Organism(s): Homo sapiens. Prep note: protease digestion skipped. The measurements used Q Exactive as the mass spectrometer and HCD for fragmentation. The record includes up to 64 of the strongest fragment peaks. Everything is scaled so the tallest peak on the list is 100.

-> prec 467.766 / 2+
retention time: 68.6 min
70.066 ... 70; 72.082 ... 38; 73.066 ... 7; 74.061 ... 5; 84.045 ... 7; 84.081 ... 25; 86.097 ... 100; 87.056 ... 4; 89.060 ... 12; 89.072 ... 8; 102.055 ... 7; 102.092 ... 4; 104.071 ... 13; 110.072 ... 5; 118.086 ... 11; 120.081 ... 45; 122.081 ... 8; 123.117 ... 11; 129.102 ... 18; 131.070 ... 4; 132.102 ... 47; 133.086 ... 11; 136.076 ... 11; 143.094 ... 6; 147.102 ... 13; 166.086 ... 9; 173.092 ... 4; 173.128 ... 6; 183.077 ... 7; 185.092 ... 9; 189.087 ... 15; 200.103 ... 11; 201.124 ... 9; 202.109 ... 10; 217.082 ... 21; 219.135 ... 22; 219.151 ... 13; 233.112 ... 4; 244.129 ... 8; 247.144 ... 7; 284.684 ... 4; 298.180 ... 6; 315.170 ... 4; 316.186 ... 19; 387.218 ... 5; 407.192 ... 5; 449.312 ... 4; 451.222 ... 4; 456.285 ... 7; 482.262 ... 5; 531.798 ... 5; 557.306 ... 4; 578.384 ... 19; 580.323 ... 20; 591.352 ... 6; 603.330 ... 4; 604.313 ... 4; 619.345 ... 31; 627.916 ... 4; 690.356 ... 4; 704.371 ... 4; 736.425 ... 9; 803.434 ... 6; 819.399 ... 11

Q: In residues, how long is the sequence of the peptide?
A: 8 residues long.

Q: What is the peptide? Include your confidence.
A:
1. KDVLYPSL - highly likely, 95%

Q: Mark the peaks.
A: {"132.102": "y1", "219.135": "y2", "316.186": "y3", "244.129": "b2", "456.285": "b4", "619.345": "b5", "803.434": "b7", "201.124": "y2-H2O", "298.180": "y3-H2O", "591.352": "a5", "185.092": "int. PS", "70.066": "Imm-P", "72.082": "Imm-V", "84.081": "Imm-K-NH3", "86.097": "Imm-L/I", "136.076": "Imm-Y"}

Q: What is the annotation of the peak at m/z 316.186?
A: The signal at m/z 316.186 corresponds to y3, namely the last 3 residues (PSL), charge 1+.

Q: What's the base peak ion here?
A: m/z 86.097 represents Imm-L/I, namely the immonium ion of leucine or isoleucine.

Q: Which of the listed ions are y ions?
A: y1, y2 and y3.